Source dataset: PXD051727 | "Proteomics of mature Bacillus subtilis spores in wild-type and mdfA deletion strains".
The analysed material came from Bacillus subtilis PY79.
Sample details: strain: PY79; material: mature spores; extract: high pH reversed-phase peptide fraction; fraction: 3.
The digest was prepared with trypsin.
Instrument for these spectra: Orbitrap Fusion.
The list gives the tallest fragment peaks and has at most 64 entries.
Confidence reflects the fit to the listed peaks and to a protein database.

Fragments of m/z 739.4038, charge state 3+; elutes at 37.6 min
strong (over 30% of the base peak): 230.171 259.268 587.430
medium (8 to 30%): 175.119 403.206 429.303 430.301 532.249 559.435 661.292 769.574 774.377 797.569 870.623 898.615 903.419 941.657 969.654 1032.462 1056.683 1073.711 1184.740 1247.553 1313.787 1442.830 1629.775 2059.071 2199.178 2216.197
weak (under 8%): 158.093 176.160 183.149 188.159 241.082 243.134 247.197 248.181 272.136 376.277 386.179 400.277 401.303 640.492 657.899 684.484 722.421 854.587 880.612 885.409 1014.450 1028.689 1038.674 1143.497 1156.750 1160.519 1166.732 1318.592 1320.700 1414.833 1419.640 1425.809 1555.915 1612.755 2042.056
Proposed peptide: [+229.1629]-K[+229.1629]PITASQEELEENNR
P(correct): 0.99
Other contenders: nothing close
Modifications: a TMT 6/10/11-plex tag on the N-terminus and a TMT 6/10/11-plex tag on K1
Formula: C88[13C]8H160N24[15N]2O33
Calculated monoisotopic mass: 2215.1850 Da
Error: +2.1 ppm
Protein: Ribosomal RNA small subunit methyltransferase H (rsmH, Q07876)
Location: 284-298
Taxon: Bacillus subtilis
Ion assignments: [(230.171, "cleaved tag"), (587.430, "b1"), (559.435, "a1"), (898.615, "b4"), (2216.197, "parent"), (769.574, "a3"), (1313.787, "b8"), (969.654, "b5"), (1442.830, "b9"), (1056.683, "b6"), (1184.740, "b7"), (797.569, "b3"), (774.377, "y6"), (1032.462, "y8"), (1629.775, "y14"), (903.419, "y7"), (532.249, "y4"), (870.623, "a4"), (941.657, "a5"), (403.206, "y3"), (661.292, "y5"), (175.119, "y1"), (1247.553, "y10"), (1156.750, "a7"), (1318.592, "y11"), (1143.497, "y9-NH3"), (684.484, "b2"), (1038.674, "b6-H2O"), (1419.640, "y12"), (1028.689, "a6"), (1166.732, "b7-H2O"), (1160.519, "y9"), (1414.833, "a9"), (386.179, "y3-NH3"), (1425.809, "b9-NH3"), (885.409, "y7-H2O"), (272.136, "y2-NH3"), (1014.450, "y8-H2O"), (1555.915, "b10"), (880.612, "b4-H2O"), (1612.755, "y14-NH3"), (243.134, "int. EL"), (158.093, "y1-NH3")]